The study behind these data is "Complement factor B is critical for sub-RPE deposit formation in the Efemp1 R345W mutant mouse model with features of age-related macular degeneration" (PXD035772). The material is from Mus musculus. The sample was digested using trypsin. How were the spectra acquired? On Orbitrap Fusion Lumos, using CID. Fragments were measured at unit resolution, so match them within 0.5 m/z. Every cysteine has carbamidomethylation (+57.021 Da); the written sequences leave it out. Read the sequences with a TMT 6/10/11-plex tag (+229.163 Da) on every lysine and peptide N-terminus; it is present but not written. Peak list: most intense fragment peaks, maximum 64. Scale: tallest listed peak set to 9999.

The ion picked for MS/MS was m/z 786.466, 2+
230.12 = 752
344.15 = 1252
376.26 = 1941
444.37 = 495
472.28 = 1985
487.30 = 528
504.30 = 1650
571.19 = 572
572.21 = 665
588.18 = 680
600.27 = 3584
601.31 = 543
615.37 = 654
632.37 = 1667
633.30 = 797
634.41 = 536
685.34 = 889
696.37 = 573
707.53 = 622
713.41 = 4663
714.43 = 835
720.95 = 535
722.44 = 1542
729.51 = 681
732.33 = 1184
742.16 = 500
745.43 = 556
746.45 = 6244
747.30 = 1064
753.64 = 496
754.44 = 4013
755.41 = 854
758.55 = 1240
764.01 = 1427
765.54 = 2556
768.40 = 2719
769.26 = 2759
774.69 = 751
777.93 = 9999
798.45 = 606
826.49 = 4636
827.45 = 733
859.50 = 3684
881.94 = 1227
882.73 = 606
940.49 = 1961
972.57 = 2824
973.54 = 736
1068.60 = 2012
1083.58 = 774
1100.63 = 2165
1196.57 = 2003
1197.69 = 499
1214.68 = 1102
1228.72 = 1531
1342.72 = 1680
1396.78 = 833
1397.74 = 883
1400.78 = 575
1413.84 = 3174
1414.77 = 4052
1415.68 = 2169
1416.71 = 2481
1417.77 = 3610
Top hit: NQQLINQQK (99%)
PTMs: only the fixed ones | Monoisotopic mass: 1570.9197 Da | Bonds covered: 8 of 8 | Taxon: Mus musculus | Order not shown by the fragments: none
Fragment ions:
| m/z | ion |
|---|---|
| 344.15 | b1 |
| 376.26 | y1 |
| 444.37 | a2 |
| 472.28 | b2 |
| 487.30 | y2-NH3 |
| 504.30 | y2 |
| 572.21 | a3 |
| 600.27 | b3 |
| 601.31 | b3 isotope |
| 615.37 | y3-NH3 |
| 632.37 | y3 |
| 633.30 | y3 isotope |
| 696.37 | b4-NH3 |
| 713.41 | b4 |
| 714.43 | b4 isotope |
| 729.51 | y4-NH3 |
| 746.45 | y4 |
| 747.30 | y4 isotope |
| 777.93 | parent-H2O^2 |
| 798.45 | a5 |
| 826.49 | b5 |
| 827.45 | b5 isotope |
| 859.50 | y5 |
| 940.49 | b6 |
| 972.57 | y6 |
| 973.54 | y6 isotope |
| 1068.60 | b7 |
| 1083.58 | y7-NH3 |
| 1100.63 | y7 |
| 1196.57 | b8 |
| 1197.69 | b8 isotope |
| 1228.72 | y8 |